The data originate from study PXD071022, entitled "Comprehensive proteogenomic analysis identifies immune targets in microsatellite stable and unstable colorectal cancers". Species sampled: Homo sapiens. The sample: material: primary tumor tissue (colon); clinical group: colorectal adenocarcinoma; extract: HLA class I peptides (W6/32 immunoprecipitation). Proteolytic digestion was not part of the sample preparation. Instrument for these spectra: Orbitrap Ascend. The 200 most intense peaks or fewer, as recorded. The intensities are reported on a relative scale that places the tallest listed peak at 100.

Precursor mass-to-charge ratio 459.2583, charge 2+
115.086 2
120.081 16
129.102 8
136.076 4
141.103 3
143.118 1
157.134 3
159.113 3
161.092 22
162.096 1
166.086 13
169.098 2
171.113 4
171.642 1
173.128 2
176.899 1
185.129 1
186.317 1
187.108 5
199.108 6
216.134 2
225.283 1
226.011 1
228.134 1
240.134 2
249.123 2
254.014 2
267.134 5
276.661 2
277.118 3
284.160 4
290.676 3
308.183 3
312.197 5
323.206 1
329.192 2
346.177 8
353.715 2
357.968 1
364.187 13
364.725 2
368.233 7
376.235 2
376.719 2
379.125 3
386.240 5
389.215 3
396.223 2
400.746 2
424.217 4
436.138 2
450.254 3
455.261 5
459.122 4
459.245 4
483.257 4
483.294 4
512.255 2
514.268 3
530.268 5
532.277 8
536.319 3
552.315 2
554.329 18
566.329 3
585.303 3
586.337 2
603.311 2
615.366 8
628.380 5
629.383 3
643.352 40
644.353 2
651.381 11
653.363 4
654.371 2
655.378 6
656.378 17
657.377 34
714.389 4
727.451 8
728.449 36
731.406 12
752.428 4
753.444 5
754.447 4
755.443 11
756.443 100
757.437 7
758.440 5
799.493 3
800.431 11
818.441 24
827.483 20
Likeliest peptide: VSKAPAPTF (firm)
Modified residues: none
Monoisotopic mass: 916.5018 Da
Matched intensity: 29%
Species: Homo sapiens
Observed mass: 916.502 Da
Ion assignments:
* 120.081 = imm(F)
* 159.113 = a2
* 166.086 = y1
* 169.098 = b2-H2O
* 187.108 = b2
* 240.134 = int APA
* 249.123 = y2-H2O
* 267.134 = y2
* 346.177 = y3-H2O
* 364.187 = y3
* 368.233 = b4-H2O
* 376.719 = b8^2
* 386.240 = b4
* 450.254 = precursor-H2O^2
* 483.294 = b5
* 514.268 = y5-H2O
* 532.277 = y5
* 536.319 = b6-H2O
* 554.329 = b6
* 585.303 = y6-H2O
* 603.311 = y6
* 651.381 = b7
* 714.389 = y7-NH3
* 731.406 = y7
* 752.428 = b8
* 800.431 = y8-H2O
* 818.441 = y8